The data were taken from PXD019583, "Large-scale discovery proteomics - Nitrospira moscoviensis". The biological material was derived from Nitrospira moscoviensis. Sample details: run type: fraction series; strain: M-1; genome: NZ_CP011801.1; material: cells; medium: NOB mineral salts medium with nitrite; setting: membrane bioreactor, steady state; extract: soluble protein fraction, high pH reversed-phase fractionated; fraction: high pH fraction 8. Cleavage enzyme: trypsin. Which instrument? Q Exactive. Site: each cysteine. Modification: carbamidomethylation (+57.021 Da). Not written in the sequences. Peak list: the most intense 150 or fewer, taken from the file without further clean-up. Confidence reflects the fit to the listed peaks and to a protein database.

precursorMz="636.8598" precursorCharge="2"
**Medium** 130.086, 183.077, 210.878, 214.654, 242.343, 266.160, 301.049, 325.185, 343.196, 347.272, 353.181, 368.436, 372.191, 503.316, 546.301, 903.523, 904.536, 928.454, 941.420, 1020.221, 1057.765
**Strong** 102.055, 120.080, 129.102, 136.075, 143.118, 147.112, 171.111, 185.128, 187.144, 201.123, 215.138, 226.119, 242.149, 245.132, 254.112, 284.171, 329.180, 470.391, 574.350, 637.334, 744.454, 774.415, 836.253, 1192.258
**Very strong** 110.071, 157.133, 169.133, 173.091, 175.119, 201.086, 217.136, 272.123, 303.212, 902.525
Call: EAAVSAAVAGSLVK (99%)
Intensity explained: 35% | Bonds covered: 7 of 13 | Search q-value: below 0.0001 | Taxon: Nitrospira moscoviensis | Neutral mass: 1271.705 Da | Order taken from the database: E1-A2, S5-A6, A7-V8, G10-V13
Assigned peaks:
102.055 a1
129.102 y1-18
130.086 y1-17
147.112 y1
173.091 a2
183.077 b2-18
201.086 b2
242.149 AAV internal
254.112 b3-18
272.123 b3
329.180 AAVS internal
353.181 b4-18
503.316 y5
574.350 y6
744.454 y8
902.525 y10
903.523 y10 13C